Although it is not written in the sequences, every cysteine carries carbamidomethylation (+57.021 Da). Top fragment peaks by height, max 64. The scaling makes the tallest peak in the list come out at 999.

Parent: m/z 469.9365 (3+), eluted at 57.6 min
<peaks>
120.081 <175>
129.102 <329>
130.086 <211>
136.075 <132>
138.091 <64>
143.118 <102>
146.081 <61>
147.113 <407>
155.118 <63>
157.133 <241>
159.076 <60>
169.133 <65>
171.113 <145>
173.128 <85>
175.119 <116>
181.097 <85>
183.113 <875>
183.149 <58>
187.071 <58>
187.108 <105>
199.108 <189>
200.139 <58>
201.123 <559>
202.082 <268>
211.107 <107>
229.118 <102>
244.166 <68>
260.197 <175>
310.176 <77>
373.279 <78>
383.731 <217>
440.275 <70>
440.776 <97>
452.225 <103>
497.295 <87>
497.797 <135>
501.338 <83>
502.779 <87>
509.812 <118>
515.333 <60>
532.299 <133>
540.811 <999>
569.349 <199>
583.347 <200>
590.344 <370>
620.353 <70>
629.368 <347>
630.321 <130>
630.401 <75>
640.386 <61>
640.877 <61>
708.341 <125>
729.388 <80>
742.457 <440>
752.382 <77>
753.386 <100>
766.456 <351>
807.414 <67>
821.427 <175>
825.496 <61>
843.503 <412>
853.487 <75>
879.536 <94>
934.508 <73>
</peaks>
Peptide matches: {"EVVSNLHQQLIK": "confident"}
PTMs: none; Chemical formula: C62H106N18O19; Precursor error: -0.3 ppm; Explained intensity: 42%; Cleavages seen: 9 of 11; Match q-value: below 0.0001; Order not fixed by the main ion series: E1-V2, H7-Q8
Peak labels:
  540.81 y9^2
  201.12 a2
  147.11 y1
  590.34 y10^2
  766.46 y6
  129.10 y1-18
  383.73 y6^2
  130.09 y1-17
  260.20 y2
  532.30 y9-17^2
  211.11 b2-18
  452.23 internal SNLH
  229.12 b2
  879.54 y7
  497.30 y8^2
  501.34 y4
  373.28 y3
  310.18 b3-18
  440.28 y7^2
Further peaks fit a co-eluting peptide: PTINQLVR [z=2] - y1 175.12, b2 199.11, y4 515.33, y5 629.37, y6 742.46, y7 843.50

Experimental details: Fecal microbes isolated by differential centrifugation; triflic acid protein extraction, reduction, alkylation, trypsin digestion (or FP-probe streptavidin enrichment); C18 desalting; 4 h nano C18 gradient; Orbitrap Fusion DDA, MS1 120K, MS2 30K. Sample conditions: organism: human gut microbiota; material: fecal microbes (stool). The peptides result from digestion with trypsin. Instrument: Orbitrap Fusion; fragmentation: HCD.